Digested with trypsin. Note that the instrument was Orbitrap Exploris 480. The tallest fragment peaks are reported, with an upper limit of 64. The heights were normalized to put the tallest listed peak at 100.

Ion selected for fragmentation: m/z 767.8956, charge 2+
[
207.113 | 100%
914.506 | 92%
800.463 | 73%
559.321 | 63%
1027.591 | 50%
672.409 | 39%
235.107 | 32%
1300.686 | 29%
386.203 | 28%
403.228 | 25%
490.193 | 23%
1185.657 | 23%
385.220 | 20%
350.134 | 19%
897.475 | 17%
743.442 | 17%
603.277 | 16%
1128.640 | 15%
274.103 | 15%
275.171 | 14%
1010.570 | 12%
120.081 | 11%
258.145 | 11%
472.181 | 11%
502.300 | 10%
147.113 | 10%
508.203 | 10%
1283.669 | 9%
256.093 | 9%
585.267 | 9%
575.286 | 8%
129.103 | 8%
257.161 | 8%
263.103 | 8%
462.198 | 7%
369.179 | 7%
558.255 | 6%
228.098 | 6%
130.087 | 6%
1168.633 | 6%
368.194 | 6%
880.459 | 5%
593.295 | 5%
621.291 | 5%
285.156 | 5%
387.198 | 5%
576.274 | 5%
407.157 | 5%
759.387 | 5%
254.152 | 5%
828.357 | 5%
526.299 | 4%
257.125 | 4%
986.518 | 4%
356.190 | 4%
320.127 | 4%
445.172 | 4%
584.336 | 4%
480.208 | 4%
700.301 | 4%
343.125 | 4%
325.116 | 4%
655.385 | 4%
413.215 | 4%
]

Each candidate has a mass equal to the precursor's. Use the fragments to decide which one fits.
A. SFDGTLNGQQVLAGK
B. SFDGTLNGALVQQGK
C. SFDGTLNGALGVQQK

Candidate C. The b and y ions that match come to 14 for A, 15 for B and 18 for C.

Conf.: 0.99
Marked peaks:
* 147.11 = y1
* 275.17 = y2
* 403.23 = y3
* 502.30 = y4
* 559.32 = y5
* 672.41 = y6
* 743.44 = y7
* 800.46 = y8
* 914.51 = y9
* 1027.59 = y10
* 1128.64 = y11
* 1185.66 = y12
* 1300.69 = y13
* 235.11 = b2
* 350.13 = b3
* 407.16 = b4
* 508.20 = b5
* 621.29 = b6
* 129.10 = y1-H2O
* 130.09 = y1-NH3
* 257.16 = y2-H2O
* 258.15 = y2-NH3
* 385.22 = y3-H2O
* 386.20 = y3-NH3
* 655.39 = y6-NH3
* 897.48 = y9-NH3
* 1010.57 = y10-NH3
* 1168.63 = y12-NH3
* 1283.67 = y13-NH3
* 490.19 = b5-H2O
* 603.28 = b6-H2O
* 207.11 = a2
* 480.21 = a5
* 593.30 = a6
* 759.39 = prec-NH3++
* 256.09 = internal DGT-H2O
* 257.13 = internal QQ
* 263.10 = internal FD
* 274.10 = internal DGT
* 285.16 = internal LNG
* 320.13 = internal FDG
* 413.22 = internal GVQQ
* 120.08 = imm F